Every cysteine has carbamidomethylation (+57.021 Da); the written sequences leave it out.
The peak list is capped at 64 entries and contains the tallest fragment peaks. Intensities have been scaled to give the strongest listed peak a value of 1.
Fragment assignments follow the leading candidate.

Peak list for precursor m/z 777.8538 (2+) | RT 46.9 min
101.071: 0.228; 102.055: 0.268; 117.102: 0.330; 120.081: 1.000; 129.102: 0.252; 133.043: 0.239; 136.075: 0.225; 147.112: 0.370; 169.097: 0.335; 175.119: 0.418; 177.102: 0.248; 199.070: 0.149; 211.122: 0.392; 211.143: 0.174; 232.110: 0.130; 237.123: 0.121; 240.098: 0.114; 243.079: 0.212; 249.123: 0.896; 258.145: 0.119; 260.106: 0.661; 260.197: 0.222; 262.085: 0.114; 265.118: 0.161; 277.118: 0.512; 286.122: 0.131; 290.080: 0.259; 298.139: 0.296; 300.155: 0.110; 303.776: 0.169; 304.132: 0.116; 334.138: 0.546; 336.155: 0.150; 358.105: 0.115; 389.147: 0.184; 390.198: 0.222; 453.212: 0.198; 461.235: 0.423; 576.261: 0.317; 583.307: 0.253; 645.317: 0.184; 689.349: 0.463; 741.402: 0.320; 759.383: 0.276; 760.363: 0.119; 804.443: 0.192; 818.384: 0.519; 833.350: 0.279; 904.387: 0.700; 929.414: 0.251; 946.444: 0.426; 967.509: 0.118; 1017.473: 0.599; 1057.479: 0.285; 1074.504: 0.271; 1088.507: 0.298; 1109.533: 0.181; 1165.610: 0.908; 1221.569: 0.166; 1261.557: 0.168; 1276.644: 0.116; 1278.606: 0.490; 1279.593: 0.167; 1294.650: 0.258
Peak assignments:
y1 +K 147.112
y3 +NE 390.198
y4 +A 461.235
y5 +D 576.261
y6 +L 689.349
y7 +E 818.384
y8 +Q 946.444
y9 +Q 1074.504
y10 +F 1221.569
y11 +G 1278.606
b2 +FE 277.118
b3 +G 334.138
y1-H2O 129.102
y2-H2O 258.145
y8-NH3 929.414
y9-NH3 1057.479
b11-H2O 1261.557
a2 249.123
int(LDA) 300.155
Q immonium 101.071
E immonium 102.055
F immonium 120.081
Best match: FEGFQQELDANEK - 0.99
PTMs: none
Formula: C68H99N17O25
Monoisotopic mass: 1553.6998 Da
Backbone bonds with an ion: 10 of 12
Protein: Spectrin beta chain (LOC116290061, A0A6P8HCV3)
Location: 932-944
Measured neutral mass: 1553.693 Da
Residues the ladder does not order: F1-E2, N11-E12
Further peaks fit a co-eluting peptide: VCEPTYNTESLLK (2+, m/z 777.38): b2 260.106, y2 260.197, b3 389.147, y7 804.443, y8 967.509, y10 1165.610, y11 1294.650

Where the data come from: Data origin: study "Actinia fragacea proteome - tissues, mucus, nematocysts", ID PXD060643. The sample was prepared from Actinia fragacea. The sample: material: nematocysts; extract: SDT buffer protein extract, trypsin digest. The digest was prepared with trypsin. The instrument was Q Exactive HF.